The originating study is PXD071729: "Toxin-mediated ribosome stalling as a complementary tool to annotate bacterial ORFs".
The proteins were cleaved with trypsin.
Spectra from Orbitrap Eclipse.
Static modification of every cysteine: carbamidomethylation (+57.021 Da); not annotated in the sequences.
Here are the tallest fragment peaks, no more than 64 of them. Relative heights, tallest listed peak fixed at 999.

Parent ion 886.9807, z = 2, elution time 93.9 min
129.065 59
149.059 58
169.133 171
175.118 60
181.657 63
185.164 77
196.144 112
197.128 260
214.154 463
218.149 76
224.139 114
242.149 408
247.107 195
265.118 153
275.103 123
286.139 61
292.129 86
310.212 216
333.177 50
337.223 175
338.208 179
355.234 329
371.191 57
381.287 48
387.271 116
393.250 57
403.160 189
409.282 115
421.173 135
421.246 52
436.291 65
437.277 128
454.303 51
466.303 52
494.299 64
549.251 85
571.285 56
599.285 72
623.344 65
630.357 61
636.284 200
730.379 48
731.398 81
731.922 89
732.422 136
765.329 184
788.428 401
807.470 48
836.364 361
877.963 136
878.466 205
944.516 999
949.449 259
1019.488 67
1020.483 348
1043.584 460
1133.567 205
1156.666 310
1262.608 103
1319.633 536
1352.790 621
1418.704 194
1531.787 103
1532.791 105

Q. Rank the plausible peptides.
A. EYQPVLVGVGTGADVLR
Reliability: 99%

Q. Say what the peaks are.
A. 175.118 is y1, 265.118 is a2, 275.103 is b2-H2O, 286.139 is internal-ADV, 310.212 is internal-PVL, 387.271 is y3, 403.160 is b3-H2O, 409.282 is internal-PVLV, 421.173 is b3, 466.303 is internal-PVLVG, 599.285 is b5-H2O, 630.357 is y6, 730.379 is b6, 731.398 is y7, 731.922 is y15-H2O²⁺, 732.422 is y15-NH3²⁺, 788.428 is y8, 878.466 is precursor-NH3²⁺, 944.516 is y10, 1043.584 is y11, 1156.666 is y12, 1352.790 is y14

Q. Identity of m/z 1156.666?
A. At m/z 1156.666: y12, corresponding to the last 12 residues (LVGVGTGADVLR), charge 1+.

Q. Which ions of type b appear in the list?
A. b3 and b6.